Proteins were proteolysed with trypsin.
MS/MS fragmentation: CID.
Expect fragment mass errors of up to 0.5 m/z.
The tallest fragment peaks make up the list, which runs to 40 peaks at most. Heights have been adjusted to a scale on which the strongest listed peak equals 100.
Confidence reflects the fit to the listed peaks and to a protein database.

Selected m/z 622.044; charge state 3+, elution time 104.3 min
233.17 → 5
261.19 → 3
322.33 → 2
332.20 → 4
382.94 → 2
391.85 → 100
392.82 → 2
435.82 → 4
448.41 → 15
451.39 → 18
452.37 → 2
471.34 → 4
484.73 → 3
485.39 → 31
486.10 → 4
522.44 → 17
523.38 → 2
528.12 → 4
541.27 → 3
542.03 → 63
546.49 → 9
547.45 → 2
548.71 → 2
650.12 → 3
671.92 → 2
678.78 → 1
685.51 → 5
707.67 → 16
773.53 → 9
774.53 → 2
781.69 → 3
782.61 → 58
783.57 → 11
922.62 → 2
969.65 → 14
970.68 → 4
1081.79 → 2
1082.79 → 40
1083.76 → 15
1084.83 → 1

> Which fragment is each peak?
[(451.39, "y1"), (522.44, "y2"), (685.51, "y3"), (782.61, "y4"), (391.85, "y4^2"), (448.41, "y5^2"), (546.49, "y7^2"), (773.53, "b4"), (435.82, "b5^2"), (969.65, "b6"), (485.39, "b6^2"), (1082.79, "b7"), (542.03, "b7^2"), (671.92, "b9^2"), (707.67, "b10^2"), (452.37, "y1+i"), (523.38, "y2+i"), (774.53, "b4+i"), (783.57, "y4+i"), (970.68, "b6+i"), (1083.76, "b7+i")]

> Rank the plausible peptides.
(+304.21)-ELPEPVIPYAK(+304.21) (secure, 99%)